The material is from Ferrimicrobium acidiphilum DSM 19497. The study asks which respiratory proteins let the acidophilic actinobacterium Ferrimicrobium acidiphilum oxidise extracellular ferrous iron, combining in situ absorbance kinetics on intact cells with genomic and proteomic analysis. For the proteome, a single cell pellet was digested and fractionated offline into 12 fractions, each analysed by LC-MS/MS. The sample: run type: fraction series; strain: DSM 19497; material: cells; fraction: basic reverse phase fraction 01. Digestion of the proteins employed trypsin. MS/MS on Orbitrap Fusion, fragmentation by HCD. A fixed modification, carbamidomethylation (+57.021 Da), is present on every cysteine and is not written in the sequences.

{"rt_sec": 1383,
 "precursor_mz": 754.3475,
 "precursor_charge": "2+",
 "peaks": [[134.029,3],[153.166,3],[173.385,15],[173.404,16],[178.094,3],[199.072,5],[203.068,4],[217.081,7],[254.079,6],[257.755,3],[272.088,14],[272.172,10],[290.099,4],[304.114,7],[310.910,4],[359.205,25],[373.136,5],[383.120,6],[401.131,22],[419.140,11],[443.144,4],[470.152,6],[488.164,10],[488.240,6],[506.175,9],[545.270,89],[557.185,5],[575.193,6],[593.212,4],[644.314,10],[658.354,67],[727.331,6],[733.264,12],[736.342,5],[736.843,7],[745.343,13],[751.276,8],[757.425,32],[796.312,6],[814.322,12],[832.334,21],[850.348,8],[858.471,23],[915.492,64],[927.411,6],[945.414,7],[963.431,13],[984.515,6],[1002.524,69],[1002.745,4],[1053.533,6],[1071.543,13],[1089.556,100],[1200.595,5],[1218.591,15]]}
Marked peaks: 199.072 = int(SQ(deam)-H2O) | 203.068 = b_2 | 217.081 = int(SQ(deam)) | 272.088 = b_3-H2O | 272.172 = y_2 | 290.099 = b_3 | 304.114 = int(SSQ(deam)) | 359.205 = y_3 | 401.131 = b_4-H2O | 419.140 = b_4 | 488.164 = b_5-H2O | 506.175 = b_5 | 545.270 = y_5 | 575.193 = b_6-H2O | 593.212 = b_6 | 644.314 = y_13-H2O²⁺ | 658.354 = y_6 | 733.264 = b_8-H2O | 745.343 = precursor-H2O²⁺ | 751.276 = b_8 | 757.425 = y_7 | 832.334 = b_9-H2O | 850.348 = b_9 | 858.471 = y_8 | 915.492 = y_9 | 945.414 = b_10-H2O | 963.431 = b_10 | 984.515 = y_10-H2O | 1002.524 = y_10 | 1071.543 = y_11-H2O | 1089.556 = y_11 | 1200.595 = y_12-H2O | 1218.591 = y_12
Interpretation: N(deam)SSQ(deam)SSGTVIGESPR
Reliability: very strong, 99%
Precursor mass error: +0.4 ppm
Explained intensity: 84%
Backbone bonds with an ion: 11 of 14
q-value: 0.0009
Protein match: non-specific serine/threonine protein kinase (pknB1, A0A0D8FTE6)
Protein's organism: Ferrimicrobium acidiphilum
Observed mass: 1506.680 Da